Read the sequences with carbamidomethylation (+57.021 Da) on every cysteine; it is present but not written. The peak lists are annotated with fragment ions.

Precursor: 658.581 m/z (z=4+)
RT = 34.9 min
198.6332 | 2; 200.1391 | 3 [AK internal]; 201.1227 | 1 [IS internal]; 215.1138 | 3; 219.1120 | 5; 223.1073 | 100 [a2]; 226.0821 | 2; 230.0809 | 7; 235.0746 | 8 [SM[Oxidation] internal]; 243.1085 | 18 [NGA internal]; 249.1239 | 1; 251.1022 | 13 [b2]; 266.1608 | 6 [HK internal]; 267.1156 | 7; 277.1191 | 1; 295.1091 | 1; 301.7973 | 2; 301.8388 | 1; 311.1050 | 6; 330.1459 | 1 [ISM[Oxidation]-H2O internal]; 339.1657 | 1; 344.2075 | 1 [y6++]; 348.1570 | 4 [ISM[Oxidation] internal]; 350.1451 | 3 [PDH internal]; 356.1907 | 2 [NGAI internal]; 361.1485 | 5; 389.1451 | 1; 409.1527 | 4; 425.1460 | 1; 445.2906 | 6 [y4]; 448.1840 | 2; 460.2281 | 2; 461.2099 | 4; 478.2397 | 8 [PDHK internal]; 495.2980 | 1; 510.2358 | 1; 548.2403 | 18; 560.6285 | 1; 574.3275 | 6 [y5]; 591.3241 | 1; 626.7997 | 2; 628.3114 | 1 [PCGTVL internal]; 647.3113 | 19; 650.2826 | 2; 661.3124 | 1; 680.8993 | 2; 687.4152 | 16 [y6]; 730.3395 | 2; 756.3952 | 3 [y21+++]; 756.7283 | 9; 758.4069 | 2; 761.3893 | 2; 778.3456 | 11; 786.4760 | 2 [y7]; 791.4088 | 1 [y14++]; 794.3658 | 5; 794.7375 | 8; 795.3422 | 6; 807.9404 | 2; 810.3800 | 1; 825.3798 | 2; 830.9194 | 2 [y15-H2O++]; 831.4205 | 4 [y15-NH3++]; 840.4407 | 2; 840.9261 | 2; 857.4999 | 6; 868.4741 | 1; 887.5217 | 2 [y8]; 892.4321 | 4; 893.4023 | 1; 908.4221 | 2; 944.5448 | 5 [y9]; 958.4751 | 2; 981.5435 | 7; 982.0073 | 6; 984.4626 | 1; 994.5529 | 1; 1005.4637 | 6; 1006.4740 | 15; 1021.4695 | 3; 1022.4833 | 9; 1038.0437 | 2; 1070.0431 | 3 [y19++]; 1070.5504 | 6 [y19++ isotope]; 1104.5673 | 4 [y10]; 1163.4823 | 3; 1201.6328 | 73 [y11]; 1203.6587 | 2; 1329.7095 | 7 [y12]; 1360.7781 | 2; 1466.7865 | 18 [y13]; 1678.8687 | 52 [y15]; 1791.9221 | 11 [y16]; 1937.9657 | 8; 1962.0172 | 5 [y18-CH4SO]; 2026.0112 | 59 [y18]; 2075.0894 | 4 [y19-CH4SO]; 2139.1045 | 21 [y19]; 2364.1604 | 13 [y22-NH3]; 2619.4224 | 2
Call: SYNGAISM[Oxidation]LPDHKPCGTVLEAAKR, probability 0.99
Modifications: oxidation on M8
Monoisotopic mass: 2630.2945 Da
Cleavages seen: 17 of 23
Taxon: Sordaria macrospora
Order not fixed by the main ion series: S1-Y2, G4-A5, S7-M8, A21-R24

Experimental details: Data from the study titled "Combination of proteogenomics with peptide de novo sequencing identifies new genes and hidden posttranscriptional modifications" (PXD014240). This sample is of Sordaria macrospora origin. Conditions of this sample: strain: R19027 (wild type); genotype: wild type; genome: PRJNA391581; material: mycelium; time: 7 days; medium: BMM liquid medium; method: trypsin digestion, pH 8. The protein sample was treated with trypsin for digestion.